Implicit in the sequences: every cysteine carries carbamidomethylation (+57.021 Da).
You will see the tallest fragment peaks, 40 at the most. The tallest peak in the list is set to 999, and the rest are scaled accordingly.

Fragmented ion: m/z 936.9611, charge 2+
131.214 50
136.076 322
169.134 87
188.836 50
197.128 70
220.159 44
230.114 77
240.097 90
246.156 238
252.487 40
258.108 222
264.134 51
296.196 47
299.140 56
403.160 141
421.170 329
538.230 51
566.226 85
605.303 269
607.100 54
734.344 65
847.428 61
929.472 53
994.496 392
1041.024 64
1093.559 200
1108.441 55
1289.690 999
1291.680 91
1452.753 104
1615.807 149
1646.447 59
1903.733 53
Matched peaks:
246.156 → y2+ +AR
605.303 → y5+ +PFD
734.344 → y6+ +E
847.428 → y7+ +I
994.496 → y8+ +F
1093.559 → y9+ +V
1289.690 → y11+ +PV
1452.753 → y12+ +Y
1615.807 → y13+ +Y
258.108 → b2+ +QE
421.170 → b3+ +Y
240.097 → b2-H2O+
403.160 → b3-H2O+
566.226 → b4-H2O+
230.114 → a2+
169.134 → internal PV-CO
197.128 → internal PV
296.196 → internal PVV
136.076 → Imm-Y
Top hit: QEYYPVVFIEPFDAR 99%
Modifications: none | Molecular formula: C90H125N19O25 | Calculated mass: 1871.9094 Da | Precursor mass error: -0.9 ppm | Explained intensity: 84% | Backbone bonds with an ion: 9 of 14 | From protein: histidine kinase (NVIE_001570, A0A060HME2) | Location: 133-147

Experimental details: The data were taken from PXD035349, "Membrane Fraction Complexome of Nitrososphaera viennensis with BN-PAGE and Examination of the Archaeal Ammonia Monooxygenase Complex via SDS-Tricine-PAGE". This sample is of Nitrososphaera viennensis EN76 origin. Membrane fractions were isolated by ultracentrifugation, solubilised with DDM and separated by 3-12% BN-PAGE or 15% SDS-Tricine-PAGE. Gel bands were reduced, alkylated and digested with trypsin, chymotrypsin or GluC, then desalted on C18 StageTips. Analysis by nanoLC-MS/MS on a Q Exactive HF-X with HCD. Conditions of this sample: strain: EN76; material: membrane fraction; medium: freshwater medium with ammonium chloride and pyruvate; setting: continuous bioreactor culture; extract: n-dodecyl-beta-D-maltoside solubilised membrane proteins, gel bands. Peptides were generated by digestion with trypsin. Charge deconvolution was applied to those fragments whose charge was readable.